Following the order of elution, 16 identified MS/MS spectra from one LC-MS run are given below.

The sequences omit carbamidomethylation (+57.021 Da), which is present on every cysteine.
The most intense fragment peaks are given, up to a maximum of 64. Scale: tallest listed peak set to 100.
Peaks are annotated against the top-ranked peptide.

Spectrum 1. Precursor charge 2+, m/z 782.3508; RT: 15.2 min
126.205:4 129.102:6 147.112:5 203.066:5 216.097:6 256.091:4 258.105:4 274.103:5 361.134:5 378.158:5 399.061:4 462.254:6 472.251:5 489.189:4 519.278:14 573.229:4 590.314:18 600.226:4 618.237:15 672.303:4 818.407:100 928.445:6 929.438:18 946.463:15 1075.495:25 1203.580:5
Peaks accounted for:
129.102 y1-H2O
147.112 y1
203.066 int(SD)
216.097 int(SQ)
256.091 b3-H2O
258.105 int(QE)
274.103 b3
361.134 b4
462.254 y4
489.189 b5
519.278 y5
573.229 int(PMAGSE)
590.314 y6
600.226 b6-H2O
618.237 b6
818.407 y8
928.445 y9-H2O
929.438 y9-NH3
946.463 y9
1075.495 y10
1203.580 y11
Likeliest peptide: ASDSQEQPMAGSEVK
ID confidence: confident
Alternatives: none in contention
Modifications: none | Theoretical neutral mass: 1562.6883 Da | Mass error: -0.8 ppm | Protein: DnaJ homolog l(2)tid, mitochondrial (NEZAVI_LOCUS8814, A0A9P0HC91) | Species: Nezara viridula | Stretches of unproven order: A1-D3, P8-M9, S12-V14

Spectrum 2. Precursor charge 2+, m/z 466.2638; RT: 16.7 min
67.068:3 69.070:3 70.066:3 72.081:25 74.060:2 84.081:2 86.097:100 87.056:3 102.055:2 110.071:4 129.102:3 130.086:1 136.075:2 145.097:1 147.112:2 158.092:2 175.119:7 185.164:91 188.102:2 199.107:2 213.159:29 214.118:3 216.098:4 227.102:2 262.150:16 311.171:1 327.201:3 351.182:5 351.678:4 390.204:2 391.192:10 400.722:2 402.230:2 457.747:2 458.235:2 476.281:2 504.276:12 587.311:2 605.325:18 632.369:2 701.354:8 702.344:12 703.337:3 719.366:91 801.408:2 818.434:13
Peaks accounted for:
72.081 V immonium
74.060 T immonium
86.097 L/I immonium
87.056 N immonium
102.055 E immonium
158.092 y1-NH3
175.119 y1
185.164 a2
188.102 int(NT-CO)
213.159 b2
214.118 int(VN)
216.098 int(NT)
262.150 y2
327.201 b3
351.182 y6-H2O++
391.192 y3
457.747 p-NH3++
504.276 y4
587.311 y5-H2O
605.325 y5
701.354 y6-H2O
702.344 y6-NH3
719.366 y6
801.408 y7-NH3
818.434 y7
Likeliest peptide: IVNTLESR
ID confidence: confident
Alternatives: none in contention
Modifications: none | Theoretical neutral mass: 930.5134 Da | Mass error: -0.4 ppm | Protein: Uncharacterized protein (NEZAVI_LOCUS11323, A0A9P0MS19) | Species: Nezara viridula | Stretches of unproven order: none

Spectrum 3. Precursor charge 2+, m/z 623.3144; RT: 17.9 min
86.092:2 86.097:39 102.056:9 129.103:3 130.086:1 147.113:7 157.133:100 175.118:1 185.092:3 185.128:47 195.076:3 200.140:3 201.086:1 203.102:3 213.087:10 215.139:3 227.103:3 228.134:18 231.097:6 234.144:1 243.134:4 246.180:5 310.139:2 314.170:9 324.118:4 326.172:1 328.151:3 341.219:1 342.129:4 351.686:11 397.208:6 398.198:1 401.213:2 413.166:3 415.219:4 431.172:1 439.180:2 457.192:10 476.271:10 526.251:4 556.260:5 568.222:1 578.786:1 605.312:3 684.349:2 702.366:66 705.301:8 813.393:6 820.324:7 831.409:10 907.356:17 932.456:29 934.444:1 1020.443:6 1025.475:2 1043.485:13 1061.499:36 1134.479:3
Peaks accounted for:
86.097 L/I immonium
102.056 E immonium
129.103 y1-H2O
130.086 y1-NH3
147.113 y1
157.133 a2
185.128 b2
203.102 int(ET-CO)
213.087 int(ET-H2O)
215.139 int(IE-CO)
227.103 int(EP)
231.097 int(ET)
243.134 int(IE)
246.180 y2
310.139 int(TEP-H2O)
314.170 b3
328.151 int(TEP)
351.686 y6++
397.208 b4-H2O
415.219 b4
457.192 int(ETEP)
476.271 y4
526.251 b5-H2O
556.260 int(PETEV)
578.786 y10-H2O++
605.312 y5
684.349 y6-H2O
702.366 y6
813.393 y7-H2O
831.409 y7
932.456 y8
1043.485 y9-H2O
1061.499 y9
Likeliest peptide: AIETEPETEVK
ID confidence: confident
Alternatives: none in contention
Modifications: none | Theoretical neutral mass: 1244.6136 Da | Mass error: +0.5 ppm | Protein: TOG domain-containing protein (NEZAVI_LOCUS12259, A0A9P0HL07) | Species: Nezara viridula | Stretches of unproven order: A1-I2, T8-E9
Probably mixed in: INISDGSCPER [z=2] - y1 175.118, b2 228.134, b3 341.219, y3 401.213, y6 705.301, y7 820.324, y8 907.356, y9 1020.443, y10 1134.479

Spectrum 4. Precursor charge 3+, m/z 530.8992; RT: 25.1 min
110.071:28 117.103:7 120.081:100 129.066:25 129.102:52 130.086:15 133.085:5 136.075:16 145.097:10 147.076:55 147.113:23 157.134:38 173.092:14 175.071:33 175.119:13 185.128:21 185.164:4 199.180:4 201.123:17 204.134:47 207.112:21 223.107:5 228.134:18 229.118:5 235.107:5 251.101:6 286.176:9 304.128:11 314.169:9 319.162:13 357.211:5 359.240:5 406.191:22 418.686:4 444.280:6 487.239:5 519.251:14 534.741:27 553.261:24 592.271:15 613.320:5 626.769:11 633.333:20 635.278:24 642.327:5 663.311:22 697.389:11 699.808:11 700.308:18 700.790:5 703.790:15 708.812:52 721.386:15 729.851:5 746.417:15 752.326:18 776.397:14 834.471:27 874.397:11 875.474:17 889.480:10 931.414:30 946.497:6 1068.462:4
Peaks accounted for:
110.071 H immonium
120.081 F immonium
129.102 y1-H2O
130.086 y1-NH3
147.076 a2
147.113 y1
175.071 b2
204.134 y2
207.112 int(SF-CO)
235.107 int(SF)
304.128 b3-H2O
319.162 y3
406.191 y4
534.741 y10++
553.261 y5
626.769 y12-NH3++
635.278 y12++
699.808 y13-H2O++
700.308 y13-NH3++
708.812 y13++
752.326 y14++
874.397 y8
931.414 y9
1068.462 y10
Likeliest peptide: SSFSNHGSSFFSDGK
ID confidence: confident
Alternatives: none in contention
Modifications: none | Theoretical neutral mass: 1589.6746 Da | Mass error: +0.7 ppm | Protein: Uncharacterized protein (NEZAVI_LOCUS632, A0A9P0DWC3) | Species: Nezara viridula | Stretches of unproven order: S4-N5, S8-F10

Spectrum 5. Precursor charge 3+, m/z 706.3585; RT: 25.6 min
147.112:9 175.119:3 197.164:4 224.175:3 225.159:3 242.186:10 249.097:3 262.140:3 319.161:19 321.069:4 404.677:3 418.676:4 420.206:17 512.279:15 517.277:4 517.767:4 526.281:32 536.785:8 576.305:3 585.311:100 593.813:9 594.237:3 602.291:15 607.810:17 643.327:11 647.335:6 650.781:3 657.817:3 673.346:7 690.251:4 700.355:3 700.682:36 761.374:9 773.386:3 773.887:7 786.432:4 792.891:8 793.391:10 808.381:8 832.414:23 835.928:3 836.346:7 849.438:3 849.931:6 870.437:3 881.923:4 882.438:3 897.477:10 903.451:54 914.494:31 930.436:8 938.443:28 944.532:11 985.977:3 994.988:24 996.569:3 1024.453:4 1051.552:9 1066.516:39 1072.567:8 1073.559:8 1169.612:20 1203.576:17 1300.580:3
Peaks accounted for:
147.112 y1
224.175 b2-H2O
225.159 b2-NH3
242.186 b2
262.140 y2
319.161 y3
420.206 y4
517.277 b9-H2O++
517.767 b9-NH3++
526.281 b9++
602.291 y11++
607.810 b10++
643.327 b11++
647.335 y6
673.346 b6
700.355 p-H2O+++
700.682 p-NH3+++
761.374 y7
773.386 y14++
786.432 b7
792.891 b14++
793.391 b14++ 13C
832.414 y8
849.438 b15++
897.477 b8-NH3
903.451 y9
914.494 b8
938.443 y17++
985.977 b18++
994.988 y18++
1051.552 b9
1066.516 y10
1203.576 y11
Likeliest peptide: KLNSETLQHYAANNLTGDK
ID confidence: confident
Alternatives: none in contention
Modifications: none | Theoretical neutral mass: 2116.0549 Da | Mass error: -0.6 ppm | Protein: Cytochrome b-c1 complex subunit 2, mitochondrial (NEZAVI_LOCUS8330, A0A9P0HBH9) | Species: Nezara viridula | Stretches of unproven order: N3-E5

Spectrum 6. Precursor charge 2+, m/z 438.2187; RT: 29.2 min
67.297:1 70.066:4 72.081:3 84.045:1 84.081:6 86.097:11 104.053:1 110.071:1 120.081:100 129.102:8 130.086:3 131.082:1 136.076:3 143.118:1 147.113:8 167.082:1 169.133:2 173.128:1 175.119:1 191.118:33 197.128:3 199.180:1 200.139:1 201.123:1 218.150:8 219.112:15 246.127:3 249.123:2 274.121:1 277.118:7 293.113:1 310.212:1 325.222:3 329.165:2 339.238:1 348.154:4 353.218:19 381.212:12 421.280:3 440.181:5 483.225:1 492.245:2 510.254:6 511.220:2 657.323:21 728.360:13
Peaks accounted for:
84.045 E-H2O immonium
84.081 K-NH3 immonium
120.081 F immonium
129.102 y1-H2O
130.086 y1-NH3
136.076 Y immonium
147.113 y1
191.118 a2
200.139 y2-H2O
201.123 y2-NH3
218.150 y2
219.112 b2
249.123 int(FE-CO)
277.118 int(FE)
293.113 int(EY)
329.165 y5++
348.154 int(AFE)
381.212 y3
440.181 int(FEY)
492.245 y4-H2O
510.254 y4
511.220 int(AFEY)
657.323 y5
728.360 y6
Likeliest peptide: FAFEYAK
ID confidence: confident
Alternatives: none in contention
Modifications: none | Theoretical neutral mass: 874.4225 Da | Mass error: +0.4 ppm | Protein: Isopropylmalate dehydrogenase-like domain-containing protein (NEZAVI_LOCUS4030, A0A9P0H3V6) | Species: Nezara viridula | Stretches of unproven order: none

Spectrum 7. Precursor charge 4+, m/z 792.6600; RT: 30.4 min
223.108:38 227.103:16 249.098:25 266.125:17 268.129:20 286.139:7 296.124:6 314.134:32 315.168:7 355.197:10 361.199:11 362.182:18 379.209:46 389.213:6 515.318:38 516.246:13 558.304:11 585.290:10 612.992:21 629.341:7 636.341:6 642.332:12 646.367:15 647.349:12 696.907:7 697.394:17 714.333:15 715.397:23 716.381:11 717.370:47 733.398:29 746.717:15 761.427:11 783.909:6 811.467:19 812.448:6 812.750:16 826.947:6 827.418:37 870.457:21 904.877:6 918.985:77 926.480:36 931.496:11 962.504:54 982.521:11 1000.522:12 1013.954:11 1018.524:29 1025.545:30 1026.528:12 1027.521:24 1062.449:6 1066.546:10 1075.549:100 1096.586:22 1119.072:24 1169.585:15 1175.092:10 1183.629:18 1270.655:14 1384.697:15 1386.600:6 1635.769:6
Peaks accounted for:
227.103 int(PE)
249.098 b2-NH3
266.125 b2
268.129 int(SPT-H2O)
286.139 int(SPT)
296.124 int(SPE-H2O)
314.134 int(SPE)
355.197 int(PVAS)
361.199 b3-H2O
362.182 b3-NH3
379.209 b3
515.318 y5
558.304 b11++
612.992 y18+++
629.341 b6-NH3
646.367 b6
696.907 y14++
697.394 y7-NH3
715.397 b7-H2O
716.381 b7-NH3
717.370 y21+++
733.398 b7
761.427 y15++
811.467 y8
812.448 b8-H2O
826.947 y16++
870.457 y17++
918.985 y18++
931.496 b9
962.504 y19++
1000.522 b10-H2O
1018.524 b10
1066.546 y21-H2O++
1075.549 y21++
1119.072 y22++
1169.585 y23++
Likeliest peptide: QHIPVASPTSPESPSMEGSRPALPAQPGTLK
ID confidence: confident
Alternatives: none in contention
Modifications: none | Theoretical neutral mass: 3166.6081 Da | Mass error: +0.9 ppm | Protein: Protein HID1 (NEZAVI_LOCUS13867, A0A9P0HPY5) | Species: Nezara viridula | Stretches of unproven order: Q1-H2, P4-A6, G18-L23, P24-Q26, P27-K31

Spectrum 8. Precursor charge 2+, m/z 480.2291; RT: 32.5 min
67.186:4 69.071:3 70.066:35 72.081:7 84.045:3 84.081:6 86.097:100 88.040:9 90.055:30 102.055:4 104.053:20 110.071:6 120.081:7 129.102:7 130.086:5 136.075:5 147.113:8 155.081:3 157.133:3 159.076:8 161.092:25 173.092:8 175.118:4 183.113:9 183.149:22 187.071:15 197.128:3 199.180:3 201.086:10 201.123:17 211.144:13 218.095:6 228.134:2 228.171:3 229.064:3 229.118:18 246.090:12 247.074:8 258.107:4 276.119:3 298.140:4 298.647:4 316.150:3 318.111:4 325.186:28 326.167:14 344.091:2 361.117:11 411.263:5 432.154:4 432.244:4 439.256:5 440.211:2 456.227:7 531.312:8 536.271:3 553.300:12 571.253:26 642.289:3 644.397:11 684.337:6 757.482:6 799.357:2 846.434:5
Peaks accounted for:
70.066 P immonium
86.097 L/I immonium
88.040 D immonium
90.055 y1
104.053 M immonium
159.076 int(DA-CO)
161.092 y2
183.149 int(PI-CO)
187.071 int(DA)
201.123 a2
211.144 int(PI)
218.095 int(NM-CO)
228.134 int(IN)
229.118 b2
246.090 int(NM)
247.074 int(MD)
258.107 y3-H2O
276.119 y3
318.111 int(MDA)
325.186 int(PIN)
326.167 b3
361.117 int(NMD)
411.263 a4
432.154 int(NMDA)
439.256 b4
440.211 int(DPIN)
456.227 int(PINM)
536.271 b5-NH3
553.300 b5
571.253 int(PINMD)
642.289 int(PINMDA)
684.337 b6
799.357 b7
Likeliest peptide: LDPINMDAA
ID confidence: confident
Alternatives: none in contention
Modifications: none | Theoretical neutral mass: 958.4430 Da | Mass error: +0.7 ppm | Protein: ATP synthase-coupling factor 6, mitochondrial (NEZAVI_LOCUS5691, A0A9P0H4R8) | Species: Nezara viridula | Stretches of unproven order: L1-D2

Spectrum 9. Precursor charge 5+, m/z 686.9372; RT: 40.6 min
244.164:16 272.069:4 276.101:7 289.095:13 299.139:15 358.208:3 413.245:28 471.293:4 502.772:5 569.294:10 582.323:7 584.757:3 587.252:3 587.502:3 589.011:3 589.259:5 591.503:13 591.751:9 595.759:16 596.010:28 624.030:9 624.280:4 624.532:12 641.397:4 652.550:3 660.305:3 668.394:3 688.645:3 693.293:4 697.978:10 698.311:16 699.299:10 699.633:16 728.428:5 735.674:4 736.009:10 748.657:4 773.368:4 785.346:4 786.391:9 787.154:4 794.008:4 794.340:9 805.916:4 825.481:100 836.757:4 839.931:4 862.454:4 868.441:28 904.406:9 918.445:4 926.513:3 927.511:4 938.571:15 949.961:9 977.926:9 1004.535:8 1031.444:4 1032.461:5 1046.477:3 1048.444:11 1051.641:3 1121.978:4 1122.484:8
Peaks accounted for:
244.164 y2
272.069 b2-NH3
289.095 b2
358.208 y3
413.245 y8++
471.293 y4
582.323 int(PSGIIN)
589.259 b12-H2O++
641.397 y6
668.394 y12++
699.299 b19+++
699.633 b19+++ 13C
728.428 y7
794.008 b21+++
794.340 b21+++ 13C
825.481 y8
938.571 y9
1048.444 b19++
1051.641 y10
1121.978 b20++
1122.484 b20++ 13C
Likeliest peptide: CQGGNNAGHTVVVEHQEYDFHLLPSGIINPK
ID confidence: fairly confident
Alternatives: none in contention
Modifications: only the fixed ones | Theoretical neutral mass: 3429.6524 Da | Mass error: -0.8 ppm | Protein: Adenylosuccinate synthetase (NEZAVI_LOCUS3802, A0A9P0EAX0) | Species: Nezara viridula | Stretches of unproven order: C1-Q2, G3-D19, G26-I27, P30-K31

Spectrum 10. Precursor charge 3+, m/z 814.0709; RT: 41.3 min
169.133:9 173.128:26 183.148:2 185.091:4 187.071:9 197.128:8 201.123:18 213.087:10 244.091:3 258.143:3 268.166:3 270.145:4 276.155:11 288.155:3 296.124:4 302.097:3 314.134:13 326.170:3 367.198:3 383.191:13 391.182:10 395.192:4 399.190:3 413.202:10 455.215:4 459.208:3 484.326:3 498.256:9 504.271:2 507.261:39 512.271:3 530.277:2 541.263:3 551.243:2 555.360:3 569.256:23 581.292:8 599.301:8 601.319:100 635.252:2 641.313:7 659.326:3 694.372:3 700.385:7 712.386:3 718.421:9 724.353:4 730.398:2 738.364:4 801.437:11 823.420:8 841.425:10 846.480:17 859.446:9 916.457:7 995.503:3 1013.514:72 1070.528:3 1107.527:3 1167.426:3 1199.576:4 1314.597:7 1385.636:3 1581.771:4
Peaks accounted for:
169.133 int(PV-CO)
173.128 a2
185.091 int(PD-CO)
187.071 int(AD)
197.128 int(PV)
201.123 b2
213.087 int(PD)
244.091 int(ADG)
258.143 y2-H2O
268.166 int(PVA)
270.145 b3-H2O
276.155 y2
288.155 b3
296.124 int(PDT-H2O)
302.097 int(DGE)
314.134 int(PDT)
326.170 int(EPV)
383.191 int(PVAD)
391.182 y3
413.202 int(PDTV)
455.215 int(PIDE)
459.208 int(SELE)
498.256 y9-H2O++
504.271 y4
507.261 y9++
569.256 int(PVADGE)
599.301 b6-H2O
601.319 y5
700.385 y6
712.386 b7-H2O
730.398 b7
801.437 y7
841.425 b8-H2O
859.446 b8
916.457 y8
995.503 y9-H2O
1013.514 y9
1199.576 y11
1314.597 y12
1385.636 y13
1581.771 y15
Likeliest peptide: TVSISELEPVADGEPDTVPIDEK
ID confidence: confident
Alternatives: none in contention
Modifications: none | Theoretical neutral mass: 2439.1904 Da | Mass error: +0.2 ppm | Protein: Tudor domain-containing protein (NEZAVI_LOCUS13113, A0A9P0HMD9) | Species: Nezara viridula | Stretches of unproven order: T1-V2, I4-L7, P9-V10, G13-E14, E22-K23

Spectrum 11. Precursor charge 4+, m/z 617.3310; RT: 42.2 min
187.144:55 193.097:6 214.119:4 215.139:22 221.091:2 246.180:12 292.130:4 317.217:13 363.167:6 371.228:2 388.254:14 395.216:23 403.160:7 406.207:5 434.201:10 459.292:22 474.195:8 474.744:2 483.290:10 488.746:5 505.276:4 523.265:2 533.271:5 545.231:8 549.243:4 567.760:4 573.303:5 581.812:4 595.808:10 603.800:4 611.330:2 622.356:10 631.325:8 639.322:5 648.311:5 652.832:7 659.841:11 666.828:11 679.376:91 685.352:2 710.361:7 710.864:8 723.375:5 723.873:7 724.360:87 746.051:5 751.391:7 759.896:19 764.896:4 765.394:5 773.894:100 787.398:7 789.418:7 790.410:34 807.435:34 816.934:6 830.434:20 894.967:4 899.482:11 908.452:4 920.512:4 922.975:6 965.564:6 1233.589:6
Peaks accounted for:
187.144 a2
193.097 int(GY-CO)
214.119 int(AAA)
215.139 b2
221.091 int(GY)
246.180 y2
292.130 int(GYA)
317.217 y3
363.167 int(GYAA)
371.228 b4
388.254 y4
459.292 y5
595.808 b11++
611.330 a6
622.356 y6
631.325 b12++
639.322 b6
659.841 b13++
679.376 y7
724.360 b14++
751.391 y22+++
764.896 b15-H2O++
765.394 b15-H2O++ 13C
773.894 b15++
790.410 y8-NH3
807.435 y8
830.434 b16++
899.482 b8
920.512 y9
922.975 b18++
Likeliest peptide: TIVGMHFIGPHAGEVIQGYAAAVK
ID confidence: confident
Alternatives: none in contention
Modifications: none | Theoretical neutral mass: 2465.2889 Da | Mass error: +2.4 ppm | Protein: thioredoxin-disulfide reductase (NADPH) (NEZAVI_LOCUS10906, A0A9P0MR66) | Species: Nezara viridula | Stretches of unproven order: T1-I2, V3-G4, M5-H6, F7-I8, G9-H11, V23-K24

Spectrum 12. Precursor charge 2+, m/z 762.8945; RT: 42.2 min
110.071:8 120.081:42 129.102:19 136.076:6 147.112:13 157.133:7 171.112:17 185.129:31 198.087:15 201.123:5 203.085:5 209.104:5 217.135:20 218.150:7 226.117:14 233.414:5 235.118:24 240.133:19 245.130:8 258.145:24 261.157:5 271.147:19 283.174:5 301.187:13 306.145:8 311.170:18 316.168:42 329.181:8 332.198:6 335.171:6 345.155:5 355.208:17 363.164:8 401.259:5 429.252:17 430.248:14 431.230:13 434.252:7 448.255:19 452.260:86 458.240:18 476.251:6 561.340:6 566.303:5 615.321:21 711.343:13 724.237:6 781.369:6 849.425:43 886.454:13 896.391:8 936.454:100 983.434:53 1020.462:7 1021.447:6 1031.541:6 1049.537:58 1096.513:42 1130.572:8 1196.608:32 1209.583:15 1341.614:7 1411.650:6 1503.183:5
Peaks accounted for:
110.071 H immonium
120.081 F immonium
129.102 y1-H2O
136.076 Y immonium
147.112 y1
171.112 b2
201.123 y2-NH3
209.104 int(HA)
218.150 y2
235.118 int(PH)
240.133 b3-H2O
258.145 b3
261.157 int(FL)
301.187 a4
306.145 int(SAF)
311.170 b4-H2O
329.181 b4
332.198 int(AFL)
355.208 y3
363.164 int(GSAF)
434.252 y4-H2O
448.255 a5
452.260 y4
458.240 b5-H2O
476.251 b5
615.321 y5
849.425 y7
936.454 y8
1049.537 y9
1196.608 y10
Likeliest peptide: LGSAFLSSFYPHAK
ID confidence: confident
Alternatives: none in contention
Modifications: none | Theoretical neutral mass: 1523.7773 Da | Mass error: -1.8 ppm | Protein: Aspartate aminotransferase (NEZAVI_LOCUS2797, A0A9P0E144) | Species: Nezara viridula | Stretches of unproven order: L1-G2, S8-F9

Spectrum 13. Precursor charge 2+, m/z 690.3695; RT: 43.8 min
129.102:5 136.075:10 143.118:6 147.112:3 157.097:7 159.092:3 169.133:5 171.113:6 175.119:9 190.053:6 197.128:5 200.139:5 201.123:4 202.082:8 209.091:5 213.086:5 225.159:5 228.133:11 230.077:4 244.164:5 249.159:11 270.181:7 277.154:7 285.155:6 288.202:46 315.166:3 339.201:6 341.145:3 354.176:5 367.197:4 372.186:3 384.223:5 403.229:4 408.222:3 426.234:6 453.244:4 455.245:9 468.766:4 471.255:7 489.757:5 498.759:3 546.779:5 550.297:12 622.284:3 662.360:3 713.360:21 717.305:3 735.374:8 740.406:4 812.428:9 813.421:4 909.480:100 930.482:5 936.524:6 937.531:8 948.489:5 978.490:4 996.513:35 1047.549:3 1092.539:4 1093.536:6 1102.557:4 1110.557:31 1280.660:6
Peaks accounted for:
129.102 a2
136.075 Y immonium
143.118 int(GL-CO)
157.097 b2
169.133 int(PV-CO)
171.113 int(GL)
175.119 y1
197.128 int(PV)
200.139 int(LN-CO)
202.082 int(NS)
228.133 int(LN)
270.181 b3
285.155 int(GLN)
288.202 y2
315.166 int(LNS)
367.197 b4-NH3
372.186 int(GLNS)
384.223 b4
403.229 y3
453.244 b5-H2O
455.245 y7++
471.255 b5
489.757 y8-H2O++
498.759 y8++
546.779 y9-H2O++
550.297 y4
622.284 int(PVYFD)
713.360 y5
735.374 int(PVYFDL)
812.428 y6
909.480 y7
996.513 y8
1092.539 b10
1093.536 y9-NH3
1110.557 y9
1280.660 y11
Likeliest peptide: VGLNSPVYFDLR
ID confidence: confident
Alternatives: none in contention
Modifications: none | Theoretical neutral mass: 1378.7245 Da | Mass error: -0.0 ppm | Protein: Uridine 5'-monophosphate synthase (NEZAVI_LOCUS2519, A0A9P0E7X1) | Species: Nezara viridula | Stretches of unproven order: none

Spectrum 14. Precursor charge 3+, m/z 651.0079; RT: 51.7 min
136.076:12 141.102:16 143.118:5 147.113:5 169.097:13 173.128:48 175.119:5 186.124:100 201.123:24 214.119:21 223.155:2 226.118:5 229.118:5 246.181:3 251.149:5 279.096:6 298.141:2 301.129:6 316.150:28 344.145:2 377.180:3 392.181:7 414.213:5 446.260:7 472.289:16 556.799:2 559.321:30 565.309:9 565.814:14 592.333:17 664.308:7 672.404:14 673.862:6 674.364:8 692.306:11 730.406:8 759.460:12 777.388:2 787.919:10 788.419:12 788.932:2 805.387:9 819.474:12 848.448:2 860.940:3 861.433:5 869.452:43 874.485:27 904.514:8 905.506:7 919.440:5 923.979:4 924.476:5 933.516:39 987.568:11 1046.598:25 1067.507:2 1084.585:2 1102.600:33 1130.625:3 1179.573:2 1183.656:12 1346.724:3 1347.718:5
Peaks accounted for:
136.076 Y immonium
175.119 y1
186.124 a2
214.119 b2
223.155 int(HL-CO)
229.118 int(DI)
251.149 int(HL)
279.096 int(YD)
301.129 int(YH)
377.180 b3
392.181 int(YDI)
414.213 int(IYH)
472.289 y4
559.321 y5
592.333 y10++
672.404 y6
673.862 y11++
674.364 y11++ 13C
730.406 y12++
787.919 y13++
788.419 y13++ 13C
819.474 y7
860.940 y14-NH3++
869.452 y14++
933.516 y8
1046.598 y9
1183.656 y10
1346.724 y11
Likeliest peptide: NVYDIYHLNFISPLSR
ID confidence: confident
Alternatives: none in contention
Modifications: none | Theoretical neutral mass: 1949.9999 Da | Mass error: +1.0 ppm | Protein: Protein sly1 homolog (NEZAVI_LOCUS15870, A0A9P0HSJ0) | Species: Nezara viridula | Stretches of unproven order: N1-V2, P13-S15
Probably mixed in: SLDLDSIIAEVK [z=2] - y1 147.113, b2 201.123, y2 246.181, b3 316.150, y4 446.260, y7 759.460, y8 874.485, y9 987.568, y10 1102.600

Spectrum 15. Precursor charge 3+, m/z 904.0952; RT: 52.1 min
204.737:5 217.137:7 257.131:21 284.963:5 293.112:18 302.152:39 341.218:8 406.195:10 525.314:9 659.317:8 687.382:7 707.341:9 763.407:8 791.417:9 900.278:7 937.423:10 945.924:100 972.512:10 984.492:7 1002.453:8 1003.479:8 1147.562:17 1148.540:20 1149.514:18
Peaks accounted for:
293.112 int(YE)
302.152 b3
406.195 int(IYE)
525.314 y4
707.341 b6
937.423 y16-NH3++
945.924 y16++
984.492 y8
1147.562 y9
Likeliest peptide: GLMIYEIPSDGNCLYCAIDHQLK
ID confidence: fairly confident
Alternatives: none in contention
Modifications: only the fixed ones | Theoretical neutral mass: 2709.2601 Da | Mass error: +1.4 ppm | Protein: OTU domain-containing protein (NEZAVI_LOCUS6028, A0A9P0H5I5) | Species: Nezara viridula | Stretches of unproven order: G1-M3, I4-E6, P8-L14, C16-D19, H20-K23

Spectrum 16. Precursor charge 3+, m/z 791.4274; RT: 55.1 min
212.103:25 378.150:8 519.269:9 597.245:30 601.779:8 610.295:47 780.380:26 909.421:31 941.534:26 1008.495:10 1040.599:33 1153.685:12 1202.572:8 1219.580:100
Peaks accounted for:
212.103 int(PN)
519.269 y4
601.779 y10-NH3++
610.295 y10++
780.380 y6
909.421 y7
941.534 b9
1008.495 y8
1040.599 b10
1153.685 b11
1202.572 y10-NH3
1219.580 y10
Likeliest peptide: VKDLTVGDIVIPNVENFGTWR
ID confidence: fairly confident
Alternatives: none in contention
Modifications: none | Theoretical neutral mass: 2371.2536 Da | Mass error: +2.9 ppm | Protein: Enoyl-[acyl-carrier-protein] reductase, mitochondrial (NEZAVI_LOCUS14956, A0A9P0MYJ9) | Species: Nezara viridula | Stretches of unproven order: V1-I9, P12-N13, N16-F17, G18-R21

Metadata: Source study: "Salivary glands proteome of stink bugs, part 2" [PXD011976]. The biological source of the sample is Nezara viridula. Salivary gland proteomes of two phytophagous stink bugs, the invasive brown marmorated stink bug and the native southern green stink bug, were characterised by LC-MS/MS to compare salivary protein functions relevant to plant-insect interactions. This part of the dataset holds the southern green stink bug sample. Sample details: material: salivary glands; sex and stage: mature female; extract: soluble protein extract, trypsin digest. The digesting enzyme was trypsin. The experiment used Q Exactive Plus as its mass spectrometer.